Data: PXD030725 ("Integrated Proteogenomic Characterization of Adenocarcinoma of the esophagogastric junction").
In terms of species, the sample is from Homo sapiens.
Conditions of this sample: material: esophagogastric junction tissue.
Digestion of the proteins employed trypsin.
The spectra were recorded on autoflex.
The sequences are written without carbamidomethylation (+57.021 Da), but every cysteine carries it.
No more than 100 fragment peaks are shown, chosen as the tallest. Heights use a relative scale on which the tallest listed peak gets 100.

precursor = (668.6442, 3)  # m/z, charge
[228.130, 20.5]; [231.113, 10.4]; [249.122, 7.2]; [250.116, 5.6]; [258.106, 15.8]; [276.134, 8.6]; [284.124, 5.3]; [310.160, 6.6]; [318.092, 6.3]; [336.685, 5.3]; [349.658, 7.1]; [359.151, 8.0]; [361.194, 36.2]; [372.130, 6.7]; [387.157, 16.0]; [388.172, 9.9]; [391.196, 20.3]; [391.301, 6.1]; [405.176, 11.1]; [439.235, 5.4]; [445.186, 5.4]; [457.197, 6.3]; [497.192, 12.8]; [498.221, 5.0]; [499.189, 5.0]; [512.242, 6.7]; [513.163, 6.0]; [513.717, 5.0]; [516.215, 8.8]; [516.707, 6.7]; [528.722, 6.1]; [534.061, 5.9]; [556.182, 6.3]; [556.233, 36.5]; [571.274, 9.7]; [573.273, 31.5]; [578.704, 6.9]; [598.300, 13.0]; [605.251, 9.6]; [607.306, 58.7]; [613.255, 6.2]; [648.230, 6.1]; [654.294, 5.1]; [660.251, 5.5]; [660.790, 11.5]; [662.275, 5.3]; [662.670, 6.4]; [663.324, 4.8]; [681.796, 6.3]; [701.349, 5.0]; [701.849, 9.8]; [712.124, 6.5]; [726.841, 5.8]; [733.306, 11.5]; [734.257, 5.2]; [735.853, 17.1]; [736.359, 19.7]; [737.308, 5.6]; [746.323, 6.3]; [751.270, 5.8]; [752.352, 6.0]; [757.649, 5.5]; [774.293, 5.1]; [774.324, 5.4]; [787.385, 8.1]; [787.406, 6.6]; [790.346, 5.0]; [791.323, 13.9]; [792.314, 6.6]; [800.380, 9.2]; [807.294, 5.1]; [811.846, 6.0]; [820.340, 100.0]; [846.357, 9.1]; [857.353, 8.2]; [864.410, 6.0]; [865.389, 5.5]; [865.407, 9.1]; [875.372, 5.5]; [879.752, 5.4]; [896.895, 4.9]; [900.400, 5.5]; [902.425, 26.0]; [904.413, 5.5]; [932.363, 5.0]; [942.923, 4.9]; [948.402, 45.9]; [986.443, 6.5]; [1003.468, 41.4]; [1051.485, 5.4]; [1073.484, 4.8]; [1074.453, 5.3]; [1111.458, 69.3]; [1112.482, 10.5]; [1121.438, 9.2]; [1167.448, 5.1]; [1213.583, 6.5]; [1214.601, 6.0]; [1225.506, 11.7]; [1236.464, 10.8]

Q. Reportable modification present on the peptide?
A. Nope.

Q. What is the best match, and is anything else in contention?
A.
- EFQEAGEPITDDSTSLHK (prob. 99%)

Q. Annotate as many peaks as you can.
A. a2+ (249.122); EAG internal (258.106); GEP internal (284.124); DDS internal (318.092); y6++ (336.685); b3+ (405.176); b4-H2O+ (516.215); y11-H2O++ (598.300); b5+ (605.251); y11++ (607.306); b6+ (662.275); y12-NH3++ (663.324); y14-H2O++ (726.841); y14++ (735.853); y14++ iso1 (736.359); b7-NH3+ (774.293); y7+ (787.385); b7+ (791.323); y15++ (800.380); y16++ (864.410); y8+ (902.425); y9-NH3+ (986.443); y9+ (1003.468); y11+ (1213.583)

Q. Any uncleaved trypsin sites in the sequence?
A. None were missed.